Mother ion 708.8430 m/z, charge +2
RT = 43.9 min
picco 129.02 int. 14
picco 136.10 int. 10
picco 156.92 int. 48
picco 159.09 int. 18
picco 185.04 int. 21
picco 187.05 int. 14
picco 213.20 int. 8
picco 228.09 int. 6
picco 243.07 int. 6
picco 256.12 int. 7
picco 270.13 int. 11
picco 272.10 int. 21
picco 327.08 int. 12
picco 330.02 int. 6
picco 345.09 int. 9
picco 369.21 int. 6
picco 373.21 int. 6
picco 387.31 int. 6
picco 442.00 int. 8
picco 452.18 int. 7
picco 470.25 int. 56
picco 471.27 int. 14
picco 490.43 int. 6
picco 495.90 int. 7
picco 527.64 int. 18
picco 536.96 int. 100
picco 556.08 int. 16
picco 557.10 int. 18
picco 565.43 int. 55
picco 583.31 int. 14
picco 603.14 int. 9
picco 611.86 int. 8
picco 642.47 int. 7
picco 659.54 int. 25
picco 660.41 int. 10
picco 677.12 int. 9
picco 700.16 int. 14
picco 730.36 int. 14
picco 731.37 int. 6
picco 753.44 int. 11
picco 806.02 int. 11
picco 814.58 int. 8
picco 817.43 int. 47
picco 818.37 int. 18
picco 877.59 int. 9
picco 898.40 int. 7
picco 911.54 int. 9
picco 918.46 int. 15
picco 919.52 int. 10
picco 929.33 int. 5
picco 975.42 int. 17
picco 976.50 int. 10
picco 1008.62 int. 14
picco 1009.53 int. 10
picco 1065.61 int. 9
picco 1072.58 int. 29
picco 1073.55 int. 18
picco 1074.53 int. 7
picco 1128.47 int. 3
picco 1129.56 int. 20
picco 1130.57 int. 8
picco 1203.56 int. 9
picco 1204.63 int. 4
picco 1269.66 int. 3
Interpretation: ASEGPGTSM(ox)LPTPR
Confidence: 0.99
Monoisotopic mass: 1415.6715 Da
Bonds covered: 11 of 13
Protein match: Melanoma-associated antigen E1 (Magee1, Q6PCZ4)
Organism: Mus musculus
Peak identities:
m/z 159.09: b2
m/z 270.13: b3-H2O
m/z 272.10: y2
m/z 327.08: b4-H2O
m/z 345.09: b4
m/z 373.21: y3
m/z 452.18: y4-H2O
m/z 470.25: y4
m/z 471.27: y4 iso1
m/z 536.96: y10(2+)
m/z 565.43: y11(2+)
m/z 583.31: y5
m/z 700.16: parent-H2O(2+)
m/z 730.36: y6
m/z 731.37: y6 iso1
m/z 817.43: y7
m/z 818.37: y7 iso1
m/z 918.46: y8
m/z 919.52: y8 iso1
m/z 929.33: b10-H2O
m/z 975.42: y9
m/z 976.50: y9 iso1
m/z 1072.58: y10
m/z 1073.55: y10 iso1
m/z 1128.47: b12-NH3
m/z 1129.56: y11
m/z 1130.57: y11 iso1

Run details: The sample was prepared from Mus musculus. Experimental condition: strain: Swiss; material: brain synaptic membrane fraction; time: postnatal day 15. Digest: trypsin. How were the spectra acquired? On Orbitrap Fusion, using HCD. Fragments were measured at unit resolution, so match them within 0.5 m/z.